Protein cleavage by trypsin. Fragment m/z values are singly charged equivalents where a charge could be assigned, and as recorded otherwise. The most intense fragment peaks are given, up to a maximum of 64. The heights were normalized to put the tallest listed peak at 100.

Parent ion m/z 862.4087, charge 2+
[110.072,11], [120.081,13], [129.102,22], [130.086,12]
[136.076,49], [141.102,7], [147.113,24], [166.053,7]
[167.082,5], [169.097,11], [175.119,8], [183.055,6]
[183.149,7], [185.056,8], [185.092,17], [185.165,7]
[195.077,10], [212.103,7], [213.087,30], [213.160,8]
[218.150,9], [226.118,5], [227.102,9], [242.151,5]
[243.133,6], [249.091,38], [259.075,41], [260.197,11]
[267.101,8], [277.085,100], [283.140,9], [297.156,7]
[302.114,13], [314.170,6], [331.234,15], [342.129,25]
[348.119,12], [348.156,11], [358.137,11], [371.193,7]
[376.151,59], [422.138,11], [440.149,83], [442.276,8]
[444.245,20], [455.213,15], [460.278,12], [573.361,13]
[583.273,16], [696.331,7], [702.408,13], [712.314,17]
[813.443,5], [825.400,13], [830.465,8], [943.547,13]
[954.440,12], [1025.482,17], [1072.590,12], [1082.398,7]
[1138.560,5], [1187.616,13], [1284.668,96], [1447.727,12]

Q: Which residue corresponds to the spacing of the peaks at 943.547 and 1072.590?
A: The peaks are 129.043 apart, matching glutamate (E) with residue mass 129.043.

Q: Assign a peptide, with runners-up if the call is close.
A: M(+15.99)EYPDELQELEALK
Confidence: 0.99

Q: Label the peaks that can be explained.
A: 129.102 (y1-18) | 130.086 (y1-17) | 136.076 (immonium Y) | 147.113 (y1) | 213.087 (b2-64) | 242.151 (int LQ) | 243.133 (int EL) | 249.091 (a2) | 259.075 (b2-18) | 260.197 (y2) | 277.085 (b2) | 314.170 (int LEA) | 331.234 (y3) | 342.129 (int PDE) | 371.193 (int ELQ) | 376.151 (b3-64) | 422.138 (b3-18) | 440.149 (b3) | 455.213 (int PDEL) | 460.278 (y4) | 573.361 (y5) | 583.273 (int PDELQ) | 702.408 (y6) | 712.314 (int PDELQE) | 813.443 (y7-17) | 830.465 (y7) | 943.547 (y8) | 1072.590 (y9) | 1187.616 (y10) | 1284.668 (y11) | 1447.727 (y12)

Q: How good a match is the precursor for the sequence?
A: The theoretical value, m/z 862.4084, yields a relative error of +0.4 ppm.

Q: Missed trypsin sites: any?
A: Missed sites: 0.

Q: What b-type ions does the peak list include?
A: b2 and b3.

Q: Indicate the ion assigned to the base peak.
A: Identity of m/z 277.085: b2 - the first 2 residues (ME), charge 1+.